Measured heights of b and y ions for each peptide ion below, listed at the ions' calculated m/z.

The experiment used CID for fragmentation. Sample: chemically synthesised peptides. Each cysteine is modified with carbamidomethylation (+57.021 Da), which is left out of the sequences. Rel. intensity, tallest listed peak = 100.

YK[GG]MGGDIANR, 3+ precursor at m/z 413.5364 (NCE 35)
{175.119, 1} y(1)
{180.603, 1} y(3)²⁺
{237.145, 11} y(4)²⁺
{289.162, 19} y(2)
{294.659, 2} y(5)²⁺
{351.680, 1} y(7)²⁺
{360.199, 100} y(3)
{383.663, 12} b(6)²⁺
{406.208, 4} b(2)
{417.200, 2} y(8)²⁺
{440.205, 35} b(7)²⁺
{473.283, 9} y(4)
{475.724, 7} b(8)²⁺
{532.745, 1} b(9)²⁺
{537.249, 2} b(3)
{538.269, 1} y(9)²⁺
{651.292, 2} b(5)
{766.319, 27} b(6)
{879.403, 1} b(7)

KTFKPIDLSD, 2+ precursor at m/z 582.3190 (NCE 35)
{221.077, 34} y(2)
{230.150, 7} b(2)
{334.161, 11} y(3)
{377.218, 11} b(3)
{415.742, 11} b(7)²⁺
{449.188, 20} y(4)
{472.284, 55} b(8)²⁺
{505.313, 68} b(4)
{515.800, 70} b(9)²⁺
{518.271, 5} y(9)²⁺
{562.272, 11} y(5)
{602.366, 5} b(5)
{659.325, 77} y(6)
{715.450, 32} b(6)
{787.420, 14} y(7)
{830.477, 41} b(7)
{934.488, 39} y(8)
{943.561, 43} b(8)
{1035.536, 100} y(9)

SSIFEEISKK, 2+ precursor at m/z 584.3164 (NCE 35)
{175.071, 2} b(2)
{275.208, 4} y(2)
{288.155, 6} b(3)
{362.240, 14} y(3)
{435.224, 4} b(4)
{440.742, 17} y(7)²⁺
{475.324, 12} y(4)
{497.284, 69} y(8)²⁺
{540.800, 18} y(9)²⁺
{564.266, 3} b(5)
{604.366, 22} y(5)
{693.309, 5} b(6)
{733.409, 49} y(6)
{806.393, 5} b(7)
{880.477, 100} y(7)
{893.425, 3} b(8)
{993.562, 13} y(8)
{1021.520, 2} b(9)

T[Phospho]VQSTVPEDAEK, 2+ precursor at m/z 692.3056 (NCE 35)
{276.155, 6} y(2)
{281.090, 8} b(2)
{347.193, 21} y(3)
{409.148, 28} b(3)
{444.719, 3} y(8)²⁺
{462.219, 39} y(4)
{496.180, 6} b(4)
{552.264, 51} y(10)²⁺
{591.262, 6} y(5)
{597.228, 10} b(5)
{601.799, 5} y(11)²⁺
{688.315, 2} y(6)
{787.383, 100} y(7)
{888.431, 12} y(8)
{922.392, 3} b(8)
{975.463, 55} y(9)
{1037.419, 3} b(9)
{1103.521, 14} y(10)
{1108.456, 2} b(10)
{1202.590, 1} y(11)
{1237.498, 3} b(11)

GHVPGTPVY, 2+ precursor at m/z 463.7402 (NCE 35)
{182.081, 50} y(1)
{195.088, 4} b(2)
{281.150, 3} y(2)
{294.156, 16} b(3)
{323.669, 16} b(7)²⁺
{373.203, 89} b(8)²⁺
{378.202, 46} y(3)
{391.209, 1} b(4)
{435.229, 5} y(8)²⁺
{448.230, 2} b(5)
{549.278, 40} b(6)
{633.324, 17} y(6)
{646.331, 3} b(7)
{745.399, 100} b(8)

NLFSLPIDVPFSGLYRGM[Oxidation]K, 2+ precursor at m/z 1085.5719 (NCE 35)
{375.203, 6} b(3)
{462.235, 3} b(4)
{507.271, 1} y(4)
{575.319, 7} b(5)
{635.834, 3} y(11)²⁺
{670.334, 3} y(5)
{749.890, 1} y(13)²⁺
{783.418, 1} y(6)
{785.456, 3} b(7)
{798.416, 21} y(14)²⁺
{840.440, 5} y(7)
{854.958, 9} y(15)²⁺
{898.474, 12} y(16)²⁺
{900.483, 16} b(8)
{927.472, 5} y(8)
{939.001, 3} b(17)²⁺
{972.008, 18} y(17)²⁺
{999.551, 7} b(9)
{1012.519, 3} b(18)²⁺
{1028.550, 6} y(18)²⁺
{1074.540, 3} y(9)
{1171.593, 76} y(10)
{1243.672, 1} b(11)
{1270.661, 77} y(11)
{1385.688, 16} y(12)
{1498.772, 4} y(13)
{1595.825, 100} y(14)
{1708.909, 4} y(15)
{1795.941, 6} y(16)
{1819.974, 2} b(16)

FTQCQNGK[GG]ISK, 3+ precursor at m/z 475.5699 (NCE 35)
{147.113, 7} y(1)
{234.145, 33} y(2)
{249.123, 44} b(2)
{295.187, 6} y(4)²⁺
{323.698, 12} y(5)²⁺
{347.229, 49} y(3)
{377.182, 4} b(3)
{380.719, 19} y(6)²⁺
{444.749, 22} y(7)²⁺
{524.764, 49} y(8)²⁺
{537.213, 12} b(4)
{539.740, 7} b(8)²⁺
{588.793, 100} y(9)²⁺
{589.367, 70} y(4)
{596.282, 10} b(9)²⁺
{639.798, 66} b(10)²⁺
{646.388, 48} y(5)
{665.271, 11} b(5)
{760.431, 18} y(6)
{779.314, 3} b(6)
{836.336, 2} b(7)
{888.490, 2} y(7)
{1048.520, 1} y(8)

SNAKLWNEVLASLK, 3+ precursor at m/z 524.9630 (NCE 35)
{201.111, 3} b(4)²⁺
{260.197, 4} y(2)
{266.179, 4} y(5)²⁺
{273.119, 2} b(3)
{315.713, 7} y(6)²⁺
{347.229, 22} y(3)
{350.692, 10} b(6)²⁺
{380.234, 4} y(7)²⁺
{401.214, 24} b(4)
{407.714, 26} b(7)²⁺
{418.266, 46} y(4)
{437.256, 31} y(8)²⁺
{472.235, 63} b(8)²⁺
{514.298, 29} b(5)
{530.295, 1} y(9)²⁺
{531.350, 100} y(5)
{578.311, 12} b(10)²⁺
{586.837, 26} y(10)²⁺
{613.830, 12} b(11)²⁺
{630.419, 83} y(6)
{650.885, 2} y(11)²⁺
{657.346, 6} b(12)²⁺
{686.403, 5} y(12)²⁺
{700.378, 31} b(6)
{713.888, 4} b(13)²⁺
{743.425, 7} y(13)²⁺
{759.461, 30} y(7)
{814.421, 9} b(7)
{873.504, 10} y(8)
{943.463, 11} b(8)
{1042.532, 3} b(9)

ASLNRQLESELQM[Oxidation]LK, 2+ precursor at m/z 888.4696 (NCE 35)
{542.305, 29} b(5)
{648.375, 29} y(5)
{685.357, 29} b(12)²⁺
{695.872, 14} y(11)²⁺
{752.893, 71} y(12)²⁺
{758.875, 71} b(13)²⁺
{777.417, 14} y(6)
{783.447, 71} b(7)
{809.435, 14} y(13)²⁺
{815.417, 43} b(14)²⁺
{852.951, 14} y(14)²⁺
{864.450, 57} y(7)
{912.490, 100} b(8)
{993.492, 14} y(8)
{999.522, 29} b(9)
{1128.564, 86} b(10)
{1241.648, 57} b(11)
{1369.707, 71} b(12)
{1516.742, 14} b(13)
{1629.827, 14} b(14)

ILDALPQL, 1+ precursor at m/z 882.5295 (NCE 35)
{342.202, 2} b(3)
{357.213, 100} y(3)
{413.239, 9} b(4)
{470.297, 4} y(4)
{526.324, 18} b(5)
{541.334, 4} y(5)
{623.376, 3} b(6)
{656.361, 1} y(6)
{751.435, 42} b(7)
{769.445, 3} y(7)

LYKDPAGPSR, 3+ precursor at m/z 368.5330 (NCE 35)
{175.119, 2} y(1)
{180.106, 15} y(3)²⁺
{208.616, 22} y(4)²⁺
{244.135, 3} y(5)²⁺
{260.642, 4} b(4)²⁺
{262.151, 13} y(2)
{277.155, 13} b(2)
{292.661, 12} y(6)²⁺
{309.168, 9} b(5)²⁺
{344.687, 97} b(6)²⁺
{350.175, 5} y(7)²⁺
{359.204, 49} y(3)
{373.198, 2} b(7)²⁺
{405.250, 2} b(3)
{414.222, 81} y(8)²⁺
{416.225, 79} y(4)
{465.240, 1} b(9)²⁺
{487.262, 5} y(5)
{495.754, 100} y(9)²⁺
{520.277, 7} b(4)
{584.315, 5} y(6)
{617.329, 5} b(5)
{688.366, 9} b(6)
{699.342, 3} y(7)
{745.388, 5} b(7)

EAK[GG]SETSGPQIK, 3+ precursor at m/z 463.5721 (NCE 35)
{147.113, 7} y(1)
{194.631, 2} y(3)²⁺
{201.087, 3} b(2)
{243.158, 14} y(4)²⁺
{260.197, 7} y(2)
{271.668, 16} y(5)²⁺
{315.184, 57} y(6)²⁺
{330.153, 3} b(5)²⁺
{365.708, 45} y(7)²⁺
{380.677, 12} b(6)²⁺
{388.255, 6} y(3)
{424.193, 12} b(7)²⁺
{430.230, 8} y(8)²⁺
{443.225, 49} b(3)
{473.746, 4} y(9)²⁺
{485.308, 90} y(4)
{501.230, 5} b(9)²⁺
{530.257, 6} b(4)
{542.330, 96} y(5)
{565.260, 6} b(10)²⁺
{594.815, 14} y(10)²⁺
{621.802, 12} b(11)²⁺
{629.362, 100} y(6)
{630.333, 32} y(11)²⁺
{659.299, 5} b(5)
{730.409, 20} y(7)
{760.347, 5} b(6)

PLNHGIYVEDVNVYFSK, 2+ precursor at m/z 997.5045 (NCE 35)
{325.187, 7} b(3)
{381.213, 20} y(3)
{462.246, 17} b(4)
{486.245, 1} y(8)²⁺
{512.267, 2} b(9)²⁺
{519.267, 18} b(5)
{544.277, 47} y(4)
{569.780, 4} b(10)²⁺
{619.314, 3} b(11)²⁺
{632.352, 49} b(6)
{643.345, 14} y(5)
{676.336, 18} b(12)²⁺
{681.832, 2} y(11)²⁺
{725.870, 24} b(13)²⁺
{738.374, 2} y(12)²⁺
{757.388, 26} y(6)
{795.415, 24} b(7)
{807.402, 9} b(14)²⁺
{835.415, 32} y(14)²⁺
{856.456, 52} y(7)
{880.936, 5} b(15)²⁺
{892.436, 49} y(15)²⁺
{894.483, 40} b(8)
{924.452, 7} b(16)²⁺
{948.978, 8} y(16)²⁺
{971.483, 32} y(8)
{1023.526, 21} b(9)
{1100.526, 47} y(9)
{1138.553, 42} b(10)
{1199.594, 44} y(10)
{1237.621, 25} b(11)
{1351.664, 14} b(12)
{1362.658, 100} y(11)
{1450.733, 42} b(13)
{1475.742, 18} y(12)
{1532.763, 53} y(13)
{1613.796, 17} b(14)
{1669.822, 10} y(14)
{1760.864, 10} b(15)
{1783.865, 2} y(15)
{1847.896, 1} b(16)

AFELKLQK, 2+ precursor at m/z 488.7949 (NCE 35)
{147.113, 7} y(1)
{219.113, 44} b(2)
{258.679, 2} y(4)²⁺
{275.171, 5} y(2)
{315.221, 3} y(5)²⁺
{348.155, 23} b(3)
{379.742, 22} y(6)²⁺
{388.255, 27} y(3)
{453.276, 72} y(7)²⁺
{461.239, 18} b(4)
{516.350, 28} y(4)
{589.334, 6} b(5)
{629.434, 68} y(5)
{702.419, 11} b(6)
{758.477, 100} y(6)
{830.477, 22} b(7)
{905.545, 2} y(7)